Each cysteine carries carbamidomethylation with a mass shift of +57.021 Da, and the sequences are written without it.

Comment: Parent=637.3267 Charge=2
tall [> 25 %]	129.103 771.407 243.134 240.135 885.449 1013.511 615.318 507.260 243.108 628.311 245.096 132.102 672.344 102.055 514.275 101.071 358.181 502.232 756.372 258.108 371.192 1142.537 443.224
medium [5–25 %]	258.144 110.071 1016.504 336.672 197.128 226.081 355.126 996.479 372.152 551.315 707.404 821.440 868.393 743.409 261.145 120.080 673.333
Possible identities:
* KEPM(ox)IGVNQEL	99%
Precursor error: +0.4 ppm | Share of listed intensity explained: 79% | Bonds covered: 8 of 10 | Precursor neutral mass: 1272.639 Da
Peaks accounted for: b7 771.407, y2-H2O 243.134, b2-H2O 240.135, b8 885.449, b9 1013.511, b5 615.318, b9++ 507.260, int(NQ) 243.108, precursor-H2O++ 628.311, int(PM(ox)) 245.096, y1 132.102, b6 672.344, immonium E 102.055, immonium Q 101.071, int(PM(ox)I) 358.181, b4 502.232, int(QE) 258.108, y3-H2O 371.192, b10 1142.537, b8++ 443.224, b2 258.144, y9 1016.504, b6++ 336.672, b9-NH3 996.479, int(NQE) 372.152, b5-CH4SO 551.315, b7-CH4SO 707.404, a7 743.409, y2 261.145

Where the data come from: Sample: Homo sapiens. Hypotonic sperm lysis, reduction/alkylation, HCl acid extraction and TCA precipitation of protamines; SDS-PAGE protamine 1/2 bands digested with trypsin, chymotrypsin or elastase; nanoLC C18 30 min gradient, Orbitrap Fusion Lumos data-dependent MS/MS. The digesting enzyme was chymotrypsin. Run on Orbitrap Fusion Lumos.